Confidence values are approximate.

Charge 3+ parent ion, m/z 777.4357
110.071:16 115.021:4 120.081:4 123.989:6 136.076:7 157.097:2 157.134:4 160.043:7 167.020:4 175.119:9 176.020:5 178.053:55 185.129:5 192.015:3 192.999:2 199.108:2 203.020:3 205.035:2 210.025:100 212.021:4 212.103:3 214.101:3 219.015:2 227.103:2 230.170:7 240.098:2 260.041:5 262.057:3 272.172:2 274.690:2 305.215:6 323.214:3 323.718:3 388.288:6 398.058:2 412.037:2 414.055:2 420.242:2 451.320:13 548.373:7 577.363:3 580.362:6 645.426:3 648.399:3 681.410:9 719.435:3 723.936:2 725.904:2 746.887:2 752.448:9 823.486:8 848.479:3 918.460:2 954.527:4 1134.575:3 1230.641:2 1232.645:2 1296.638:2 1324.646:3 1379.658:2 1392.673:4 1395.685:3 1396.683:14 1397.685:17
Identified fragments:
- 157.134: a2
- 185.129: b2
- 305.215: intact tag
- 451.320: y1
- 580.362: y2
- 681.410: y3
- 752.448: y4
- 823.486: y5
- 954.527: y6
Leading candidate: ALVSGK[+304.2071]AAESSAMAATEK[+304.2071]
Confidence: strong, 90%
PTMs: a TMTpro tag on K6 and a TMTpro tag on K18
Formula: C87[13C]14H174N22[15N]4O33S
Theoretical neutral mass: 2329.2808 Da
Precursor error: +1.9 ppm
Cleavages seen: 7 of 17
Neutral mass: 2329.285 Da

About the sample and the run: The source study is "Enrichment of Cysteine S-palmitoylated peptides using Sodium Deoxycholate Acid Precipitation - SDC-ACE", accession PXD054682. Organisms in this study: Acyrthosiphon pisum and Mus musculus. Experimental condition: material: tissue membrane protein fraction (pooled TMT mix of six tissues); tmt channels: kidney, heart, brain, liver, brown adipose tissue, white adipose tissue (2 replicates each), tissue mixture; extract: SDC-ACE enriched de-palmitoylated peptides; method: TMTpro labelling, high pH RP fractionation, Orbitrap Exploris 480, HCD; fraction: high pH fraction 04. enzyme=trypsin. Fragmentation was carried out by HCD.